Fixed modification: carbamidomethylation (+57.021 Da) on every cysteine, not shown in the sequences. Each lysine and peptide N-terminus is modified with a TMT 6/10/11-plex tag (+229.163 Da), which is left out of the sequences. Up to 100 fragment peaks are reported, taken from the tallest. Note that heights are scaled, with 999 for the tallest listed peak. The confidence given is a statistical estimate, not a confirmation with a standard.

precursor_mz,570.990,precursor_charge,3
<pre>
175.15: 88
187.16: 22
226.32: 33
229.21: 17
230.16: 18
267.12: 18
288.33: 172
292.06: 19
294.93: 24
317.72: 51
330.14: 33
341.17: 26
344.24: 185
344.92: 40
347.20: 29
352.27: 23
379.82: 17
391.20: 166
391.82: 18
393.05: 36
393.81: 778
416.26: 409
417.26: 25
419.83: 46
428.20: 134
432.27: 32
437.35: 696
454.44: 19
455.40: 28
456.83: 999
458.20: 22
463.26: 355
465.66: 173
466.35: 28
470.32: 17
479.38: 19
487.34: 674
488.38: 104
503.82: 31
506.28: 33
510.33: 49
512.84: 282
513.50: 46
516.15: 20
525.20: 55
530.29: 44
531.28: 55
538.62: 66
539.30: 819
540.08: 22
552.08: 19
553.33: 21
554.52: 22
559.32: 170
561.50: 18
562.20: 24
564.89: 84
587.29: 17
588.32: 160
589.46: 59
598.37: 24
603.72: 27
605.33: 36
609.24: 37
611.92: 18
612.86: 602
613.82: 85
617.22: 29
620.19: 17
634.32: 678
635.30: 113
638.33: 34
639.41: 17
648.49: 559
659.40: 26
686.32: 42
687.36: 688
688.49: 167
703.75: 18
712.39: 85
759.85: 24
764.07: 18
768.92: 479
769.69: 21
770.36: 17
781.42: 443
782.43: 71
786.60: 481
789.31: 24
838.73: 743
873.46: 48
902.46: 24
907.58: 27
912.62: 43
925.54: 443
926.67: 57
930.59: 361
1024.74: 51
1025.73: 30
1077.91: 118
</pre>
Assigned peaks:
175.15  y1 +R
288.33  y2 +L
416.26  y3 +Q
487.34  y4 +A
634.32  y5 +F
781.42  y6 +F
391.20  y6(2+)
838.73  y7 +G
419.83  y7(2+)
925.54  y8 +S
463.26  y8(2+)
1024.74  y9 +V
512.84  y9(2+)
432.27  b2 +AM
531.28  b3 +V
588.32  b4 +G
687.36  b5 +V
344.24  b5(2+)
786.60  b6 +V
873.46  b7 +S
437.35  b7(2+)
930.59  b8 +G
465.66  b8(2+)
539.30  b9(2+) +F
612.86  b10(2+) +F
648.49  b11(2+) +A
712.39  b12(2+) +Q
768.92  b13(2+) +L
428.20  b7-H2O(2+)
456.83  b8-H2O(2+)
417.26  y3 iso1
488.38  y4 iso1
589.46  b4 iso1
635.30  y5 iso1
688.49  b5 iso1
782.43  y6 iso1
926.67  y8 iso1
1025.73  y9 iso1
Proposed sequence: AMVGVVSGFFAQLR
P(correct): 0.99
PTMs: only the fixed ones
Theoretical neutral mass: 1709.9490 Da
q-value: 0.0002
Source protein: StAR-related lipid transfer protein (PAPYR_10573, A0ABQ8U8C8)
Residues: 194-207
Species: Paratrimastix pyriformis
Observed mass: 1709.948 Da

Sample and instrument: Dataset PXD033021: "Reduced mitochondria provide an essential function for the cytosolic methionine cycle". Species of origin: Paratrimastix pyriformis. Experimental condition: material: cells; tmt channels: differential centrifugation subcellular fractions (LOPIT). The digesting enzyme was trypsin. MS instrument: Orbitrap Fusion | fragmentation: CID. Low-resolution MS/MS; allow 0.5 m/z on fragment masses.